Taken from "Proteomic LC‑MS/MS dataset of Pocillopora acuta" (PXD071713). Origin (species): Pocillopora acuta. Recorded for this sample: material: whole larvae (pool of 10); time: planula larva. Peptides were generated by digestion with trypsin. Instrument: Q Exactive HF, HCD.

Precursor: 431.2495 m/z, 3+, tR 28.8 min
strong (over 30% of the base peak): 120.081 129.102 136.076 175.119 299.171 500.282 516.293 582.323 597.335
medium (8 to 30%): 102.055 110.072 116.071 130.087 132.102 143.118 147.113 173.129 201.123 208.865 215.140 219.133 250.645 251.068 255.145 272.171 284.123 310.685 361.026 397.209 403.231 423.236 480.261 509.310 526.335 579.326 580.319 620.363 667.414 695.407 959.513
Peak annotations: imm. E (102.055), y1+ (175.119), y4++ (250.645), internal-PEG (284.123), y5++ (299.171), internal-GLPE (397.209), y3+ (403.231), y4+ (500.282), y5-H2O+ (579.326), b6+ (582.323), y5+ (597.335), a7+ (667.414), b7+ (695.407)
Call: KGLPEGIPPLDR - 90%
Mods: none | Elemental formula: C58H98N16O17 | Monoisotopic mass: 1290.7296 Da | Explained intensity: 45% | Backbone bonds with an ion: 5 of 11 | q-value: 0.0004